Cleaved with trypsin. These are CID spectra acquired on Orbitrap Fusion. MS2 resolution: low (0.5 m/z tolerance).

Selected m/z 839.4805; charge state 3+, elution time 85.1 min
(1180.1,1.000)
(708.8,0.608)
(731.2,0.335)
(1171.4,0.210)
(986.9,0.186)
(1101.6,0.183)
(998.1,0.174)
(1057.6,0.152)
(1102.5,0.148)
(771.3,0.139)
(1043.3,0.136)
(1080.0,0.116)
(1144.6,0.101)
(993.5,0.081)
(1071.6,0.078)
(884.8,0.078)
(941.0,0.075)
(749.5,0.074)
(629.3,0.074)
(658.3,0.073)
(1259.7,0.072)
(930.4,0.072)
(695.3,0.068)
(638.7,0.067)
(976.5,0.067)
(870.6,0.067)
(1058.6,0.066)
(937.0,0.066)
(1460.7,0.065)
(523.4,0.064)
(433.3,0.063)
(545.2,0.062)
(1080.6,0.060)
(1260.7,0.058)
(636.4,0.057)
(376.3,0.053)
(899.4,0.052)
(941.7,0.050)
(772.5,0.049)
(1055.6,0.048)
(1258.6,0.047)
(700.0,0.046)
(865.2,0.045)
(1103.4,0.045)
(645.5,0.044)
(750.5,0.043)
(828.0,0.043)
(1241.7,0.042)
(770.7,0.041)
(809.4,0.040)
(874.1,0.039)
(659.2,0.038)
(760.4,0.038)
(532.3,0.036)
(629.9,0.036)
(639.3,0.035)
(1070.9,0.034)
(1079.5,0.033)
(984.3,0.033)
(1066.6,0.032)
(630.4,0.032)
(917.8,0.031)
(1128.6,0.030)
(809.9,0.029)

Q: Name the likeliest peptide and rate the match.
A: [+229.1629]-EGEIIQSDRPGENILLFK[+229.1629]
Estimated confidence: firm, 99%
Other contenders: none close

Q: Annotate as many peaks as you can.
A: 376.3 -> y1, 523.4 -> y2, 545.2 -> b3, 629.3 -> b9++, 636.4 -> y3, 658.3 -> b4, 659.2 -> b4 isotope, 708.8 -> y10++, 749.5 -> y4, 750.5 -> y4 isotope, 771.3 -> b5 or b12++, 809.4 -> y12++, 828.0 -> b13++, 899.4 -> b6, 941.0 -> b15++, 976.5 -> y6, 986.9 -> y15++, 1080.0 -> y17++, 1101.6 -> b8, 1102.5 -> b8 isotope, 1144.6 -> y8-H2O, 1259.7 -> y9, 1260.7 -> y9 isotope

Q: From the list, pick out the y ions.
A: y1, y2, y3, y4, y6, y9, y10, y12, y15 and y17.

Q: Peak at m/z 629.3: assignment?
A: The ion b9++ gives the peak at m/z 629.3; it corresponds to the first 9 residues (EGEIIQSDR), charge 2+.